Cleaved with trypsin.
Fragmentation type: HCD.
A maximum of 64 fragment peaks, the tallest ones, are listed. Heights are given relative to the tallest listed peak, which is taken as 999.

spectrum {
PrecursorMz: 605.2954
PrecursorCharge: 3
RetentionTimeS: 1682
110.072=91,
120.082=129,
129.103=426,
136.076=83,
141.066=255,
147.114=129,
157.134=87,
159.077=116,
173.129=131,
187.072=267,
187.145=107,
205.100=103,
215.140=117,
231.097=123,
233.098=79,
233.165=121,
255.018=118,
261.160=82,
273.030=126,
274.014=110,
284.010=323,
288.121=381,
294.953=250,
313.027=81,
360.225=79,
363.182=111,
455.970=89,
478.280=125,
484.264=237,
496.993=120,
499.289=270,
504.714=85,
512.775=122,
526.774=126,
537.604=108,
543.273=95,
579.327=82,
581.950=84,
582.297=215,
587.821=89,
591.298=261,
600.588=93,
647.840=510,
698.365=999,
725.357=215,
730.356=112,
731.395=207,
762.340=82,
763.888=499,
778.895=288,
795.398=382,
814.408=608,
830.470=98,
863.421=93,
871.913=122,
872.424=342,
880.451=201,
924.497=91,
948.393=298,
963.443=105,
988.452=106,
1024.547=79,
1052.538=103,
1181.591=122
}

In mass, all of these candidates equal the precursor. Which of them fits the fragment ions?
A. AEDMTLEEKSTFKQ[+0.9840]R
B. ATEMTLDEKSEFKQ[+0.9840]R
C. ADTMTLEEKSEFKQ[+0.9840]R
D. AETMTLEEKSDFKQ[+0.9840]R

Result: C, ADTMTLEEKSEFKQ[+0.9840]R. Ion matches (b and y): 4 for A, 6 for B, 14 for C and 2 for D.

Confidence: very strong, 99%
Fragment ions: 120.082 -> imm F, 159.077 -> a2, 187.072 -> b2, 187.145 -> internal-TL-CO, 205.100 -> internal-TM-CO, 215.140 -> internal-TL, 233.098 -> internal-TM, 288.121 -> b3, 526.774 -> y8++, 543.273 -> y13+++, 579.327 -> y4, 582.297 -> y9-H2O++, 591.298 -> y9++, 647.840 -> y10++, 698.365 -> y11++, 762.340 -> b7, 763.888 -> y12++, 795.398 -> y6, 814.408 -> y13++, 863.421 -> y14-NH3++, 871.913 -> y14++, 1052.538 -> y8, 1181.591 -> y9